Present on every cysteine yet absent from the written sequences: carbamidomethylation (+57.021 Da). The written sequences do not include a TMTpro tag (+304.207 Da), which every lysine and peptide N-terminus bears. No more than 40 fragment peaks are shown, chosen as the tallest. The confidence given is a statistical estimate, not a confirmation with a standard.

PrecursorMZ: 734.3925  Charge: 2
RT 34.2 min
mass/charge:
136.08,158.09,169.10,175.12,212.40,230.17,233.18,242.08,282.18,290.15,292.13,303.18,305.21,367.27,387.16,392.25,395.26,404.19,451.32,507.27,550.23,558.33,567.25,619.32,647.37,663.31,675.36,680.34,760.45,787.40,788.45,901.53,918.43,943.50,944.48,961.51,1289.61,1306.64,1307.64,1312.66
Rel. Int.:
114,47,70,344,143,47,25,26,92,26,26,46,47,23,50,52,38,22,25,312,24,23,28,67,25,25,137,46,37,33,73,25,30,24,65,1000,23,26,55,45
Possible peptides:
#1 SDPAILYNDR (prob. 99%)
Elemental formula: C58[13C]7H103N15[15N]2O21
Explained intensity: 81%
Bond coverage: 8 of 9
Protein: Dual specificity calcium/calmodulin-dependent 3',5'-cyclic nucleotide phosphodiesterase 1C (Pde1c, Q63421)
Residues: 345-354
Observed mass: 1466.770 Da
Residues whose order the peaks leave open: P3-A4
Marked peaks: 136.08 is immonium Y | 158.09 is y1-17 | 169.10 is int. PA | 175.12 is y1 | 282.18 is int. PAI | 290.15 is y2 | 305.21 is tag ion | 387.16 is y3-17 | 392.25 is b1 | 395.26 is int. PAIL | 404.19 is y3 | 507.27 is b2 | 550.23 is y4-17 | 558.33 is int. PAILY | 567.25 is y4 | 647.37 is a4 | 663.31 is y5-17 | 675.36 is b4 | 680.34 is y5 | 760.45 is a5 | 788.45 is b5 | 901.53 is b6 | 943.50 is y8-18 | 944.48 is y8-17 | 961.51 is y8

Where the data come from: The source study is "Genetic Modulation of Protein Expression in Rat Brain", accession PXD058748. Species of origin: Rattus norvegicus. Cleavage enzyme: trypsin. Acquisition: HCD on Orbitrap Fusion.